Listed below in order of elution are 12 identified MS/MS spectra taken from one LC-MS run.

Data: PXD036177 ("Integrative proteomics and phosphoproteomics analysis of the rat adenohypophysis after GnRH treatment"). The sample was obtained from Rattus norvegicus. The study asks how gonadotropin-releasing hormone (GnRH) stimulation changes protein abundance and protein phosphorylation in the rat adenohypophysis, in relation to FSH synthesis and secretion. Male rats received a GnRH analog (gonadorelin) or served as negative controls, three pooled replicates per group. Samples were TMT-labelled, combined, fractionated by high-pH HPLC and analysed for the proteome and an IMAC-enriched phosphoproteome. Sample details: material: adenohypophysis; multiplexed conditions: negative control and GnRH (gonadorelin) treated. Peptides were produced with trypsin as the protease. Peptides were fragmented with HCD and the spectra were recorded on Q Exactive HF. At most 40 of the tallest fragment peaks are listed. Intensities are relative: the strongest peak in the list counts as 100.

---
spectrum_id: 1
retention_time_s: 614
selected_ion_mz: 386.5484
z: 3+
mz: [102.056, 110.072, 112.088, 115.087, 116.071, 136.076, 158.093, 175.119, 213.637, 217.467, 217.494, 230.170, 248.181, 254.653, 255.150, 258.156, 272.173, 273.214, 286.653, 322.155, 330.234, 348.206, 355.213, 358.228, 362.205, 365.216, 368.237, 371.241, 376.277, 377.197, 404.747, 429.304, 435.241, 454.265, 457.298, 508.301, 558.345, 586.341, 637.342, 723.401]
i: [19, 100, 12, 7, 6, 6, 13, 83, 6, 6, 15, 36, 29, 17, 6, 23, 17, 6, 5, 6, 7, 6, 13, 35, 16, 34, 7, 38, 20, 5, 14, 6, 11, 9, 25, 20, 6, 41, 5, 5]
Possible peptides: {"[+229.1629]-QVEHIM[+15.9949]R": 0.99}
Mods: a TMT 6/10/11-plex tag on the N-terminus and oxidation on M6 | Molecular formula: C46[13C]4H85N14[15N]O14S | From protein: Thymidylate synthase (Tyms, P45352) | Location: 30-36 | Observed mass: 1156.623 Da
Fragment assignments: 102.06 [imm. E] | 110.07 [imm. H] | 112.09 [imm. R-17] | 158.09 [y1-17] | 175.12 [y1] | 230.17 [intact tag] | 254.65 [y4-64^2+] | 258.16 [y2-64] | 286.65 [y4^2+] | 322.16 [y2] | 330.23 [a1] | 358.23 [b1] | 362.21 [b4^2+] | 365.22 [prec-64^3+] | 371.24 [y3-64] | 429.30 [a2] | 435.24 [y3] | 457.30 [b2] | 508.30 [y4-64] | 558.35 [a3] | 586.34 [b3] | 637.34 [y5-64] | 723.40 [b4]

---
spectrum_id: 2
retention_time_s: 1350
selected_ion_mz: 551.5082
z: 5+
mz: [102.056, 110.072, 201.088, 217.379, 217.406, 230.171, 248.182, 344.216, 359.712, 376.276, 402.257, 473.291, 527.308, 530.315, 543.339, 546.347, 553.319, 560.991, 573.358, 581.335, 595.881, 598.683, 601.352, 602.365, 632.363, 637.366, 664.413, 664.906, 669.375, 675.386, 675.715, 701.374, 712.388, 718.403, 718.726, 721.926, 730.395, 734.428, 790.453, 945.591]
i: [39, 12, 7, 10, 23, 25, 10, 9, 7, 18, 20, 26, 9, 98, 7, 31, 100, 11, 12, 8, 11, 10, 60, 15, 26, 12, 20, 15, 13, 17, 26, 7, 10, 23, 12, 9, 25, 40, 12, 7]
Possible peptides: {"[+229.1629]-ATAGAEETLTHDHVK[+229.1629]PSSSK[+229.1629]": 0.99}
Mods: a TMT 6/10/11-plex tag on the N-terminus, a TMT 6/10/11-plex tag on K15 and a TMT 6/10/11-plex tag on K20 | Molecular formula: C110[13C]12H200N29[15N]3O39 | From protein: Dual E2 ubiquitin-conjugating enzyme/E3 ubiquitin-protein ligase BIRC6 (Birc6, A0A0G2JZ53) | Location: 4922-4941 | Observed mass: 2752.505 Da
Fragment assignments: 102.06 [imm. E] | 110.07 [imm. H] | 201.09 [internal AE] | 230.17 [intact tag] | 376.28 [y1] | 402.26 [b2] | 473.29 [b3] | 527.31 [y10^3+] | 530.32 [b4] | 546.35 [y6^2+] | 560.99 [y11^3+] | 573.36 [a5] | 595.88 [y7^2+] | 598.68 [y12^3+] | 601.35 [b5] | 632.36 [y13^3+] | 637.37 [y4] | 664.41 [y8^2+] | 675.39 [y14^3+] | 675.72 [y14^3+ isotope] | 712.39 [b6-18] | 718.40 [y15^3+] | 721.93 [y9^2+] | 730.40 [b6] | 734.43 [y5] | 790.45 [y10^2+]

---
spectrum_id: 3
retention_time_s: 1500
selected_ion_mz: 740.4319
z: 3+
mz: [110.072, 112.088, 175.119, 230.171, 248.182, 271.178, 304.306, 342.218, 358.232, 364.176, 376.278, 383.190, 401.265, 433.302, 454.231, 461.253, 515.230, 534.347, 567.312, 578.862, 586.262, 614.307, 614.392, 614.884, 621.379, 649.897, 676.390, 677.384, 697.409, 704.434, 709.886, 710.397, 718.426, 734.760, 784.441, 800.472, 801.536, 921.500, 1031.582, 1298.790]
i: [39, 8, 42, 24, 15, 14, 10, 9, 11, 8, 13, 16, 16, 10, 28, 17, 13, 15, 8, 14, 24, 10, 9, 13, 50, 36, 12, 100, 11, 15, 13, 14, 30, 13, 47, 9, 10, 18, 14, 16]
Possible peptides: {"[+229.1629]-K[+229.1629]VDQLNAAHYSTGK[+229.1629]": 0.99}
Mods: a TMT 6/10/11-plex tag on the N-terminus, a TMT 6/10/11-plex tag on K1 and a TMT 6/10/11-plex tag on K14 | Molecular formula: C90[13C]12H166N23[15N]3O28 | Observed mass: 2218.274 Da
Fragment assignments: 110.07 [imm. H] | 230.17 [intact tag] | 376.28 [y1] | 401.27 [b3^2+] | 433.30 [y2] | 461.25 [y6^2+] | 534.35 [y3] | 578.86 [b6^2+] | 621.38 [y4] | 649.90 [b8^2+] | 709.89 [y11^2+] | 718.43 [b9^2+] | 734.76 [prec-17^3+] | 784.44 [y5] | 801.54 [b3] | 921.50 [y6] | 1298.79 [b8]

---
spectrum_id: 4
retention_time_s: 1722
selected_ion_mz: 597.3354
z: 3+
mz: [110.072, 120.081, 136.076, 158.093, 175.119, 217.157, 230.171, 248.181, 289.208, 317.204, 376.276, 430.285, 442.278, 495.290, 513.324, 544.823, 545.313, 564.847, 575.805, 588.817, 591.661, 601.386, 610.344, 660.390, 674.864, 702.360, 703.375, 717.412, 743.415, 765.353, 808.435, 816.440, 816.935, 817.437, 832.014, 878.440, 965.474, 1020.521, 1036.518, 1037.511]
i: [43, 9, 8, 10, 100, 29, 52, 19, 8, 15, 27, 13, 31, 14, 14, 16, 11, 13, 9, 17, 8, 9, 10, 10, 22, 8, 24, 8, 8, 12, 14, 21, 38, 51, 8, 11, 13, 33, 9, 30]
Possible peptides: {"[+229.1629]-SGK[+229.1629]EEVMEGPLR": 0.99}
Mods: a TMT 6/10/11-plex tag on the N-terminus and a TMT 6/10/11-plex tag on K3 | Molecular formula: C71[13C]8H134N18[15N]2O24S | From protein: Intercellular adhesion molecule 5 (Icam5, D4A435) | Location: 529-540 | Observed mass: 1788.984 Da
Fragment assignments: 158.09 [y1-17] | 175.12 [y1] | 230.17 [intact tag] | 289.21 [a1] | 317.20 [b1] | 442.28 [y4] | 495.29 [b5^2+] | 544.82 [b6^2+] | 591.66 [prec-17^3+] | 610.34 [b7^2+] | 674.86 [b8^2+] | 702.36 [y6] | 703.38 [b9^2+]

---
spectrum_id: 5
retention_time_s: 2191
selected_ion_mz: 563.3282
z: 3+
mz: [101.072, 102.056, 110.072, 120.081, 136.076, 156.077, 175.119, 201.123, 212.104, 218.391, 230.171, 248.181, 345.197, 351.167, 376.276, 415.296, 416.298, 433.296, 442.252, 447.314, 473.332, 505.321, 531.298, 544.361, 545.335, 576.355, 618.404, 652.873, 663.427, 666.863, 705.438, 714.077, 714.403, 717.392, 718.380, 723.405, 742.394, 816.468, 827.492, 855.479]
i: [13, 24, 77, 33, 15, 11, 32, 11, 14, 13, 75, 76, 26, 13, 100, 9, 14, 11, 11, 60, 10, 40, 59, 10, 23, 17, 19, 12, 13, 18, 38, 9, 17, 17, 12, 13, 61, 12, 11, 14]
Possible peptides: {"[+229.1629]-TAEPNLQSLEK[+229.1629]": 0.99}
Mods: a TMT 6/10/11-plex tag on the N-terminus and a TMT 6/10/11-plex tag on K11 | Molecular formula: C68[13C]8H128N16[15N]2O24 | From protein: Protein tweety homolog (Ttyh3, A0A0G2K0W3) | Location: 146-156 | Observed mass: 1686.963 Da
Fragment assignments: 101.07 [imm. Q] | 102.06 [imm. E] | 230.17 [intact tag] | 376.28 [y1] | 505.32 [y2] | 531.30 [b3] | 618.40 [y3] | 705.44 [y4] | 714.40 [a5] | 742.39 [b5] | 816.47 [y5-17] | 855.48 [b6]

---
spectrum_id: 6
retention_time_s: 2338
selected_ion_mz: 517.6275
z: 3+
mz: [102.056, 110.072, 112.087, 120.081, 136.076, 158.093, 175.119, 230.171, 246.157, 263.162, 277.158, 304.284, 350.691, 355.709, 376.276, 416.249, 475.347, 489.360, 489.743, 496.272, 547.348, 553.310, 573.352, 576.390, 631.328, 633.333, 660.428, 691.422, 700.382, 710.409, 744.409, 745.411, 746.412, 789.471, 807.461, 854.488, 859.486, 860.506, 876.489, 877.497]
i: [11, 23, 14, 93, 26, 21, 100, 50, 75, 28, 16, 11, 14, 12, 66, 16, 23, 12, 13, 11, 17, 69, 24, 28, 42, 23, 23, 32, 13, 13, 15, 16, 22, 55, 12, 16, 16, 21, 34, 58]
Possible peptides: {"[+229.1629]-GQTDLPHWVLR": 0.99}
Mods: a TMT 6/10/11-plex tag on the N-terminus | Molecular formula: C68[13C]4H112N19[15N]O18 | Observed mass: 1549.861 Da
Fragment assignments: 110.07 [imm. H] | 112.09 [imm. R-17] | 158.09 [y1-17] | 175.12 [y1] | 230.17 [intact tag] | 355.71 [y5^2+] | 573.35 [y4] | 631.33 [b4] | 710.41 [y5] | 744.41 [b5] | 807.46 [y6]
Likely interfering peptide: [+229.1629]-WHFYDTVK[+229.1629]/3 at m/z 518.62, with 376.28 [y1] | 475.35 [y2] | 553.31 [b2] | 576.39 [y3] | 691.42 [y4] | 700.38 [b3] | 854.49 [y5]

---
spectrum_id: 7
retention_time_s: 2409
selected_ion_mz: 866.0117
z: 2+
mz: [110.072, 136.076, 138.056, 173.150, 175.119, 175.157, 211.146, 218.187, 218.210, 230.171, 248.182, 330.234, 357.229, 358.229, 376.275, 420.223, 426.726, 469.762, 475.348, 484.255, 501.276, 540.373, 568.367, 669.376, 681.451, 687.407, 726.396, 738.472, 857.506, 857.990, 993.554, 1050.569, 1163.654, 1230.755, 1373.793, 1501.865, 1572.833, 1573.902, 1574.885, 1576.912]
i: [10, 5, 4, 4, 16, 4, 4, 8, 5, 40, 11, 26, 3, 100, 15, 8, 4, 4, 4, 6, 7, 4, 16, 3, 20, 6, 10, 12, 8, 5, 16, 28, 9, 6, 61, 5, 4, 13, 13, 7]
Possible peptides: {"[+229.1629]-QPLLGPGLGPAPGATR": 0.99}
Mods: a TMT 6/10/11-plex tag on the N-terminus | Molecular formula: C75[13C]4H132N21[15N]O21 | From protein: Solute carrier family 49 member 4 (Slc49a4, Q66H95) | Location: 13-28 | Observed mass: 1730.009 Da
Fragment assignments: 175.12 [y1] | 211.15 [internal PL] | 230.17 [intact tag] | 330.23 [a1] | 358.23 [b1] | 484.26 [y5-17] | 501.28 [y5] | 540.37 [a3] | 568.37 [b3] | 669.38 [y7] | 681.45 [b4] | 726.40 [y8] | 738.47 [b5] | 857.51 [prec-17^2+] | 993.55 [y11] | 1050.57 [y12] | 1163.65 [y13] | 1373.79 [y15]

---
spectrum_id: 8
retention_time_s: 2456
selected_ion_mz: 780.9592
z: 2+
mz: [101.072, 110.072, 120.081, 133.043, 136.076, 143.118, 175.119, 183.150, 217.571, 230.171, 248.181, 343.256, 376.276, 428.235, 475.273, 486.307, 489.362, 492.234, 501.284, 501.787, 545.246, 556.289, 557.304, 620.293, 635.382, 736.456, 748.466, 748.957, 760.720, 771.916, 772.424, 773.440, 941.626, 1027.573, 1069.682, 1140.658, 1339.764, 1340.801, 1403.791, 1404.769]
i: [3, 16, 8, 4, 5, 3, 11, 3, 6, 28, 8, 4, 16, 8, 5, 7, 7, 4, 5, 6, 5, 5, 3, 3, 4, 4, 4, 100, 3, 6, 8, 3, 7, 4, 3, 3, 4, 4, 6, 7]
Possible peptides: {"[+229.1629]-M[+15.9949]DQPELILK[+229.1629]": 0.90}
Mods: a TMT 6/10/11-plex tag on the N-terminus, oxidation on M1 and a TMT 6/10/11-plex tag on K9 | Molecular formula: C64[13C]8H123N13[15N]2O20S | From protein: tRNA 4-demethylwyosine synthase (AdoMet-dependent) (Tyw1, A0ABZ3NNP0) | Location: 539-547 | Observed mass: 1559.904 Da
Fragment assignments: 101.07 [imm. Q] | 230.17 [intact tag] | 376.28 [y1] | 428.24 [b2-64] | 489.36 [y2] | 492.23 [b2] | 620.29 [b3] | 748.96 [prec-64^2+] | 941.63 [y6] | 1069.68 [y7]

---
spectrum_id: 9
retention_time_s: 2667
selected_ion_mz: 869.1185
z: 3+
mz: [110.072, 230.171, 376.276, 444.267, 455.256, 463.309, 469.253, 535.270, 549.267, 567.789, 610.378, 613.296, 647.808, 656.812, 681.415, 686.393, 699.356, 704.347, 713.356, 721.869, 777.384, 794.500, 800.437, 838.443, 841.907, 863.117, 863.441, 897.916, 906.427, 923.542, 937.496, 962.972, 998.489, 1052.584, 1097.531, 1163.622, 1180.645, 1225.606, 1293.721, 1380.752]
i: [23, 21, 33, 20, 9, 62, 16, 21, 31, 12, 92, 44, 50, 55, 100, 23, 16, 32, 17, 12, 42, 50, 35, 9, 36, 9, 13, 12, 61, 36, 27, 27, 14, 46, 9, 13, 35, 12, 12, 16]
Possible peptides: {"[+229.1629]-VDLENHC[+57.0215]QSLQEELAFSK[+229.1629]": 0.99}
Mods: a TMT 6/10/11-plex tag on the N-terminus, carbamidomethylation on C7 and a TMT 6/10/11-plex tag on K18 | Molecular formula: C107[13C]8H183N27[15N]2O37S | From protein: Lamin B2 (Lmnb2, D3ZLC1) | Location: 202-219 | Observed mass: 2604.334 Da
Fragment assignments: 110.07 [imm. H] | 230.17 [intact tag] | 376.28 [y1] | 444.27 [b2] | 463.31 [y2] | 469.25 [b6^2+] | 549.27 [b7^2+] | 610.38 [y3] | 613.30 [b8^2+] | 647.81 [b9-18^2+] | 656.81 [b9^2+] | 681.42 [y4] | 686.39 [b4] | 704.35 [b10-18^2+] | 713.36 [b10^2+] | 777.38 [b11^2+] | 794.50 [y5] | 800.44 [b5] | 841.91 [b12^2+] | 863.12 [prec-18^3+] | 863.44 [prec-17^3+] | 897.92 [b13-17^2+] | 906.43 [b13^2+] | 923.54 [y6] | 937.50 [b6] | 962.97 [b14^2+] | 998.49 [b15^2+] | 1052.58 [y7] | 1097.53 [b7] | 1163.62 [y8-17] | 1180.65 [y8] | 1293.72 [y9] | 1380.75 [y10]

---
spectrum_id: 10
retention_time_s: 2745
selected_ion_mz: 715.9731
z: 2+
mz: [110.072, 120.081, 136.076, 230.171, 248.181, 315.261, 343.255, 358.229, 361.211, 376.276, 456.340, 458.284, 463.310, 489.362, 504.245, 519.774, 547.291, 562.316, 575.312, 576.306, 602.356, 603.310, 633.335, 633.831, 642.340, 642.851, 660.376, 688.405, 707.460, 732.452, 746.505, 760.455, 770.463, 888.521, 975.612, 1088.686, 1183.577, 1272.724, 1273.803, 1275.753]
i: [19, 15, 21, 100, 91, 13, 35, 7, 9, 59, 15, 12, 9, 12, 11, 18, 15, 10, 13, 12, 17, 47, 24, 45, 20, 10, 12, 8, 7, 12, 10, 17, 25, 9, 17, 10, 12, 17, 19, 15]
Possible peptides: {"[+229.1629]-LITQGLISK[+229.1629]": 0.99}
Mods: a TMT 6/10/11-plex tag on the N-terminus and a TMT 6/10/11-plex tag on K9 | Molecular formula: C60[13C]8H121N13[15N]2O17 | From protein: OCIA domain-containing protein 1 (Ociad1, Q5XIG4) | Location: 56-64 | Observed mass: 1429.932 Da
Fragment assignments: 230.17 [intact tag] | 315.26 [a1] | 343.26 [b1] | 376.28 [y1] | 456.34 [b2] | 463.31 [y2] | 707.46 [prec-17^2+] | 746.51 [y5] | 975.61 [y7] | 1088.69 [y8]

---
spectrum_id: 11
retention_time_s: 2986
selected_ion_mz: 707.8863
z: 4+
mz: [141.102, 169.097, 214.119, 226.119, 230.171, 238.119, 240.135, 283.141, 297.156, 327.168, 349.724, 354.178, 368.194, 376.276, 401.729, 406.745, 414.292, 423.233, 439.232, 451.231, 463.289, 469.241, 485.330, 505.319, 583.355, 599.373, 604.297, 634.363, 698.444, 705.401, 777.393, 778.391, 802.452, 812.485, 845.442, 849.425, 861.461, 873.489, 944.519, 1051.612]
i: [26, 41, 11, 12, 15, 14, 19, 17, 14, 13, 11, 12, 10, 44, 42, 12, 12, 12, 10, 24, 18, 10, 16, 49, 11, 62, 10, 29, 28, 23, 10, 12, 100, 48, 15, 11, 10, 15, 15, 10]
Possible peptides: {"[+229.1629]-DQMLQVQNSTEPDPLLATLEK[+229.1629]": 0.90}
Mods: a TMT 6/10/11-plex tag on the N-terminus and a TMT 6/10/11-plex tag on K21 | Molecular formula: C117[13C]8H208N28[15N]2O41S | From protein: Protein phosphatase 6, regulatory subunit 3 (Ppp6r3, A0ABK0LZ23) | Location: 224-244 | Observed mass: 2827.516 Da
Fragment assignments: 230.17 [intact tag] | 376.28 [y1] | 505.32 [y2] | 604.30 [b3] | 845.44 [b5]

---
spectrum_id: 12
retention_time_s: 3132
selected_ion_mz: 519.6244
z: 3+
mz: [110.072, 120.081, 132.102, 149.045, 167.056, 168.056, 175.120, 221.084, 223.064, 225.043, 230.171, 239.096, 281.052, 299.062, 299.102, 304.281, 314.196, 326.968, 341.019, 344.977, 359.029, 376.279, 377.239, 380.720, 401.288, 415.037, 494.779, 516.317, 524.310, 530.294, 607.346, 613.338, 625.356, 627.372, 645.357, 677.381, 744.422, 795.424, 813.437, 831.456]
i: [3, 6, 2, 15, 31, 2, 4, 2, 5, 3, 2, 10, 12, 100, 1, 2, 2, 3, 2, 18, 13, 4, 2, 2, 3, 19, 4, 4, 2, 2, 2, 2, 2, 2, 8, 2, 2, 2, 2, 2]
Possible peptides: {"[+229.1629]-FFTTSVEDLLR": 0.90}
Mods: a TMT 6/10/11-plex tag on the N-terminus | Molecular formula: C69[13C]4H114N15[15N]O21 | From protein: Nesprin-2 (Syne2, A0A8I5ZNW6) | Location: 5702-5712 | Observed mass: 1555.851 Da
Fragment assignments: 120.08 [imm. F] | 175.12 [y1] | 230.17 [intact tag] | 377.24 [b1] | 401.29 [y3] | 516.32 [y4] | 524.31 [b2] | 607.35 [b3-18] | 625.36 [b3] | 645.36 [y5] | 744.42 [y6] | 795.42 [b5-18] | 813.44 [b5] | 831.46 [y7]